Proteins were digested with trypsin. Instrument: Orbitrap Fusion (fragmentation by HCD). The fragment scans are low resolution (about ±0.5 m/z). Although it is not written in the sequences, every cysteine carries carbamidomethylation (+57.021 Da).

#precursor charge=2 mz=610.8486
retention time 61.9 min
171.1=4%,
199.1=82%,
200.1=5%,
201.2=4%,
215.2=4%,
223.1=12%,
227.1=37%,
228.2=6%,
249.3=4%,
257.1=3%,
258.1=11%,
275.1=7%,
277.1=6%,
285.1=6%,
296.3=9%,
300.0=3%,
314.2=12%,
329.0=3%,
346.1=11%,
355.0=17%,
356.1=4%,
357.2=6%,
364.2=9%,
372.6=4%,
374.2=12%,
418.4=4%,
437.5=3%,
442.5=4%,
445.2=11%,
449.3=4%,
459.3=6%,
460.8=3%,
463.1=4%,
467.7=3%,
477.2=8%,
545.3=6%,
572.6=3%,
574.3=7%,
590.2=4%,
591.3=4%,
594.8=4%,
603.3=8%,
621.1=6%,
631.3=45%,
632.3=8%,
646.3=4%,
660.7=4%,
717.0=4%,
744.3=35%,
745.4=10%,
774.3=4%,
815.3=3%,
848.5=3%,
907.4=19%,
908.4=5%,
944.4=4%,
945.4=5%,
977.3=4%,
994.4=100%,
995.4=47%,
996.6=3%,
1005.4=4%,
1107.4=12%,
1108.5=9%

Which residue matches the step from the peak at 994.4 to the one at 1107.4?
Observed 113.0, residue mass 113.1, matched to leucine or isoleucine (L/I).

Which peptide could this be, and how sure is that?
ILSYLGEAVQK
Assignment confidence: very high

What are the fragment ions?
199.1 -> a2+ | 227.1 -> b2+ | 257.1 -> y2-H2O+ | 258.1 -> y2-NH3+ | 275.1 -> y2+ | 296.3 -> b3-H2O+ | 314.2 -> b3+ | 357.2 -> y3-NH3+ | 364.2 -> y7-H2O++ or y7-NH3++ | 372.6 -> y7++ | 374.2 -> y3+ | 445.2 -> y4+ | 449.3 -> a4+ | 459.3 -> b4-H2O+ | 477.2 -> b4+ | 574.3 -> y5+ | 590.2 -> b5+ | 631.3 -> y6+ | 632.3 -> y6+ iso1 | 744.3 -> y7+ | 745.4 -> y7+ iso1 | 907.4 -> y8+ | 908.4 -> y8+ iso1 | 994.4 -> y9+ | 995.4 -> y9+ iso1 | 1107.4 -> y10+ | 1108.5 -> y10+ iso1

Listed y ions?
y2, y3, y4, y5, y6, y7, y8, y9 and y10.